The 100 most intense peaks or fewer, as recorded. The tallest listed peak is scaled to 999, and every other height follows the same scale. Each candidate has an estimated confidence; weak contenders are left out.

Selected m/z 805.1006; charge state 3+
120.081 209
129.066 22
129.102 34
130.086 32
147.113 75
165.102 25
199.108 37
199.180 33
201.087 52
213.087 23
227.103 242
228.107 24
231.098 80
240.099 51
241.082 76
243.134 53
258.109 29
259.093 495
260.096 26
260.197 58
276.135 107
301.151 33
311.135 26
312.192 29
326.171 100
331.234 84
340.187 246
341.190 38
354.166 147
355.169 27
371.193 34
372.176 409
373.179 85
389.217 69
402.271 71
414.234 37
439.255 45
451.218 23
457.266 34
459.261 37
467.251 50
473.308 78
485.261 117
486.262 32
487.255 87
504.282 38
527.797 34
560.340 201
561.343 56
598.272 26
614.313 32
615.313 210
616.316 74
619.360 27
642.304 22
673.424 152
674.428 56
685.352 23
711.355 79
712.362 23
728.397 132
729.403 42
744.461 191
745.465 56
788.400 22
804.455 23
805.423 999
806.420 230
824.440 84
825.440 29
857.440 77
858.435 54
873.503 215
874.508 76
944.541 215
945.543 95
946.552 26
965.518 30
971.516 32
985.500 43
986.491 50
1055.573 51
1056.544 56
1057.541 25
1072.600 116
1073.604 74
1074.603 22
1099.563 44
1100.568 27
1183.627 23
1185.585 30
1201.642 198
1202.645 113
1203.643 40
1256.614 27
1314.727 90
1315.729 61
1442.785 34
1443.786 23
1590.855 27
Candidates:
1) EEIIPEIFQIEQAEALSAAALK	near certain
Modifications: none | Chemical formula: C109H177N25O36 | Theoretical neutral mass: 2412.2788 Da | Mass error: +0.5 ppm | Protein match: Alanine racemase (alr, A0A857DLP5) | Taxon: Dehalobacter restrictus | Precursor neutral mass: 2412.280 Da
Fragment assignments:
Imm-F: 120.08
y1-H2O+: 129.10
y1-NH3+: 130.09
y1+: 147.11
int(PE-CO): 199.11
int(AE): 201.09
int(PE): 227.10
int(PE) M+1: 228.11
a2+: 231.10
int(EQ-H2O): 240.10
b2-H2O+: 241.08
int(EI): 243.13
int(EQ): 258.11
b2+: 259.09
b2+ M+1: 260.10
y2+: 260.20
int(FQ): 276.14
int(SAAA): 301.15
y3+: 331.23
int(IPE): 340.19
int(IPE) M+1: 341.19
b3-H2O+: 354.17
b3-H2O+ M+1: 355.17
int(QIE): 371.19
b3+: 372.18
b3+ M+1: 373.18
int(IFQ): 389.22
y4+: 402.27
a4+: 457.27
b4-H2O+: 467.25
y5+: 473.31
b4+: 485.26
b4+ M+1: 486.26
int(PEIF): 487.26
y11-H2O++: 527.80
y6+: 560.34
y6+ M+1: 561.34
int(PEIFQ): 615.31
int(PEIFQ) M+1: 616.32
y7+: 673.42
y7+ M+1: 674.43
b6+: 711.36
b6+ M+1: 712.36
int(PEIFQI): 728.40
int(PEIFQI) M+1: 729.40
y8+: 744.46
y8+ M+1: 745.47
b7+: 824.44
b7+ M+1: 825.44
y9+: 873.50
y9+ M+1: 874.51
y10+: 944.54
y10+ M+1: 945.54
y10+ M+2: 946.55
b8+: 971.52
y11-NH3+: 1055.57
y11+: 1072.60
y11+ M+1: 1073.60
y11+ M+2: 1074.60
b9+: 1099.56
b9+ M+1: 1100.57
y12-H2O+: 1183.63
y12+: 1201.64
y12+ M+1: 1202.65
y12+ M+2: 1203.64
y13+: 1314.73
y13+ M+1: 1315.73
y14+: 1442.79
y14+ M+1: 1443.79

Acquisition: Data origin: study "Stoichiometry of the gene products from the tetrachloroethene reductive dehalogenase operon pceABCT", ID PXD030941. This sample is of Dehalobacter restrictus origin. Proteolysis: trypsin. Spectra from Orbitrap Exploris 480, fragmentation method HCD.